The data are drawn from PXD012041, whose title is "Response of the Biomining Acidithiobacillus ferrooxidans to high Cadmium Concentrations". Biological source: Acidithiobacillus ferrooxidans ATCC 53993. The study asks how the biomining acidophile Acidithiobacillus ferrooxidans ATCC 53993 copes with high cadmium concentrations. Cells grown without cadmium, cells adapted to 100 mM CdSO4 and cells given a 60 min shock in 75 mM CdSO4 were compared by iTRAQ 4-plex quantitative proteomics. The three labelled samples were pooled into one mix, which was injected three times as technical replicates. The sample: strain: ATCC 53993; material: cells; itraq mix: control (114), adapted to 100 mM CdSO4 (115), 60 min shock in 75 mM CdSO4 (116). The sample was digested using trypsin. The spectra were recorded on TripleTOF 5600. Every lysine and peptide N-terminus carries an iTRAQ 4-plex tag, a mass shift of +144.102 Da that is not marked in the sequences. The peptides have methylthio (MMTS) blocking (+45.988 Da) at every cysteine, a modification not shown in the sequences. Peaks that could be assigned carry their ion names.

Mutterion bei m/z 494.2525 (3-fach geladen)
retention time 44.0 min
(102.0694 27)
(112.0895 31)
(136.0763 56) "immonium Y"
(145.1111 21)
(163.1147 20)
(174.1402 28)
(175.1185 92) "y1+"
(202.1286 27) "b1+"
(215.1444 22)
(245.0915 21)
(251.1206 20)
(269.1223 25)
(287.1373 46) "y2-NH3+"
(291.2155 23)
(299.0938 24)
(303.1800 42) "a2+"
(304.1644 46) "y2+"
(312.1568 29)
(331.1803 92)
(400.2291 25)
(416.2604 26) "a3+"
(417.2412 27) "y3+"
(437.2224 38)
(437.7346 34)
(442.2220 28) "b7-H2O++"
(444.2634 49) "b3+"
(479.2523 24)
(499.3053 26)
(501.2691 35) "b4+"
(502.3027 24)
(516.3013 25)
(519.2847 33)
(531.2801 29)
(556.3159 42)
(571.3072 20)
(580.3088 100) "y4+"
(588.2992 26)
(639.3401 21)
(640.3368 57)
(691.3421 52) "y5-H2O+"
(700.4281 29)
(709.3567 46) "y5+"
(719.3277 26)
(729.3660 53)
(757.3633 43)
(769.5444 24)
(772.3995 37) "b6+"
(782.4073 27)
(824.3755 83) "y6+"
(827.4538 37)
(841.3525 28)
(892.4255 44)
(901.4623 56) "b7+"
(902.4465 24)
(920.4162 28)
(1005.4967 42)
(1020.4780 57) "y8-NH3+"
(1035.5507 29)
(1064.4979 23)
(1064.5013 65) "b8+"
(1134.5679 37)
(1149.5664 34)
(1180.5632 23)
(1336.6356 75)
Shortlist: {"GEIGRDEYLER": "99%"}
PTMs: only the fixed ones | Molecular formula: C60[13C]3H101N18[15N]O22 | Matched intensity: 40% | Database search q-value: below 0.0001 | Measured neutral mass: 1479.736 Da